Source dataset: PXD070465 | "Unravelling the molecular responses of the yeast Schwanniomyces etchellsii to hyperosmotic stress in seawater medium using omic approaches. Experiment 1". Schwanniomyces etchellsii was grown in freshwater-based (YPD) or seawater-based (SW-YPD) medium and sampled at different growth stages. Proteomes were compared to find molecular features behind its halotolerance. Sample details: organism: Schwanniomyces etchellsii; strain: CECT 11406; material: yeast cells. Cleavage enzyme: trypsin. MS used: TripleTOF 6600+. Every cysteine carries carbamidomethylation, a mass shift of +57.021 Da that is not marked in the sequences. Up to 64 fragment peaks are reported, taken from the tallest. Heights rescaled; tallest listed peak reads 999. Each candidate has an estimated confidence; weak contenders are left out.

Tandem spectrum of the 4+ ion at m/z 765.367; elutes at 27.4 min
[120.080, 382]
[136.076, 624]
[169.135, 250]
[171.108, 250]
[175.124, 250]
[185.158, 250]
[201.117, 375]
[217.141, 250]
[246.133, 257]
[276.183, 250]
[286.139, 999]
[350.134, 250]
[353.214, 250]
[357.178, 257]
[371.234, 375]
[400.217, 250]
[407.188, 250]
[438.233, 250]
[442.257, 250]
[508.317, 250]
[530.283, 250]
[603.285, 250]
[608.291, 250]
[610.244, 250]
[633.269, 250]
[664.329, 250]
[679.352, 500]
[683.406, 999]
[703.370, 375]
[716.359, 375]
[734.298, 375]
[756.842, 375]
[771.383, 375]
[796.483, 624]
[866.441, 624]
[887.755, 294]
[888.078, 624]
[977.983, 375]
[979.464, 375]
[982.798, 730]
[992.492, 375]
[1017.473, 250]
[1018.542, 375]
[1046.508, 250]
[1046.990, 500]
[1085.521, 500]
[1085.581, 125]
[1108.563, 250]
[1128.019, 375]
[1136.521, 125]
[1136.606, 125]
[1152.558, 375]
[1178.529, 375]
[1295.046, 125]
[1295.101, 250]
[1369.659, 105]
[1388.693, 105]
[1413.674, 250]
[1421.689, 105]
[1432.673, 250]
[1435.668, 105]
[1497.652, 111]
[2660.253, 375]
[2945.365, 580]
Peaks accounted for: 866.441 -> y7, 1295.101 -> y22^2, 2660.253 -> y23 +A, 2945.365 -> y26 +GDI, 286.139 -> b3 +IGD, 1421.689 -> b14, 1178.529 -> b21^2, 1435.668 -> y25-H2O^2, 357.178 -> internal GDIA, 120.080 -> imm F, 136.076 -> imm Y
Best match: IGDIASFTYHSTGAWNDNNKYLATGWR (confidence 90%)
Theoretical neutral mass: 3057.4369 Da
Cleavages seen: 7 of 26
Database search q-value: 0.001
Measured neutral mass: 3057.439 Da
Residues the ladder does not order: G2-D3, S6-A14, W15-K20, L22-R27